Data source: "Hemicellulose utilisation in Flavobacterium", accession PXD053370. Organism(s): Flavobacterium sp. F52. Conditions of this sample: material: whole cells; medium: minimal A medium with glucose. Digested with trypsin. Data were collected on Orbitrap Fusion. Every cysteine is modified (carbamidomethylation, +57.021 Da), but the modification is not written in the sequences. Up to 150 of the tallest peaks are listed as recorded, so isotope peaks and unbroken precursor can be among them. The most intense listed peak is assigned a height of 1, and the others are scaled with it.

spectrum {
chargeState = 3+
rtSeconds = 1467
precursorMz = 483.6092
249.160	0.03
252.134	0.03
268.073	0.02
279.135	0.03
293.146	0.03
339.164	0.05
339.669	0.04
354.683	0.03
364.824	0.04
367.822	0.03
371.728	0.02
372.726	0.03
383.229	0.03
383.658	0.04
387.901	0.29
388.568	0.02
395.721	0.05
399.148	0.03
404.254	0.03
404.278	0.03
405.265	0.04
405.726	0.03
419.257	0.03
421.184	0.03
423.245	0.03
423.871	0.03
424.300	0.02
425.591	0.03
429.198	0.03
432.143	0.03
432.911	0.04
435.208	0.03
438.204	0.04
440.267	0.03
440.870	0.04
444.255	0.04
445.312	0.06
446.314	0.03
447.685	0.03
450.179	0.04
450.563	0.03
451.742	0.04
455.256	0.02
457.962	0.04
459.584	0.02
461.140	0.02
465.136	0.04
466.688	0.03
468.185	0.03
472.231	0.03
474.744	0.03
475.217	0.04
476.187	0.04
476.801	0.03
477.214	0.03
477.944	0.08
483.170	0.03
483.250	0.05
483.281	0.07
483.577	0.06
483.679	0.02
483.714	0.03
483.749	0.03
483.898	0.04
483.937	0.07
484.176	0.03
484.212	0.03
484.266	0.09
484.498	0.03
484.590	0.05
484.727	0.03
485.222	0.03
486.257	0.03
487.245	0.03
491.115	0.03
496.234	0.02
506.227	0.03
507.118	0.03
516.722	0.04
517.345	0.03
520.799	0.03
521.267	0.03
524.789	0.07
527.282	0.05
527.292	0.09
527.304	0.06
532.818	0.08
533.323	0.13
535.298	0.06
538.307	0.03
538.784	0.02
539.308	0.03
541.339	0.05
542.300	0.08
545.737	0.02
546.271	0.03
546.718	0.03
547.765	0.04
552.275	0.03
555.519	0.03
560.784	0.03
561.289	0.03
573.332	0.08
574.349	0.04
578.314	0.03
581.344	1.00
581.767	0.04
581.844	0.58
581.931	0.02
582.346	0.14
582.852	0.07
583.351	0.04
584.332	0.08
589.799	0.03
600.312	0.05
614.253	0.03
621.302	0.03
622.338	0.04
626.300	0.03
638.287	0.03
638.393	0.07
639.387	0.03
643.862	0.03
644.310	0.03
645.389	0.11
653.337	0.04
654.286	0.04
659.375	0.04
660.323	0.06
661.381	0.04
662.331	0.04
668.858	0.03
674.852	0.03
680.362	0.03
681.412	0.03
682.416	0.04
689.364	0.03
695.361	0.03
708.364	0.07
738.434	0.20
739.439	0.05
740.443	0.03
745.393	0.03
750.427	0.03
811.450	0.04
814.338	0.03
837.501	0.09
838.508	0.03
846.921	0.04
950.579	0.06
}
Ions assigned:
ion	m/z
y3	440.267
y5	681.412
y6	738.434
y7	837.501
y7++	419.257
y8	950.579
y9++	532.818
y10++	581.344
y10+++	387.901
y11+++	425.591
y3-NH3	423.245
y10++ M+1	581.844
y10++ M+2	582.346
y10++ M+3	582.852
y6 M+1	739.439
y6 M+2	740.443
y7 M+1	838.508
Proposed sequence: SSIPNLVGQIHKR
Posterior probability: 90%
Chemical formula: C63H109N21O18
Theoretical neutral mass: 1447.8259 Da
Precursor mass error: -13.9 ppm
Bond coverage: 8 of 12
Order not fixed by the main ion series: Q9-I10, H11-R13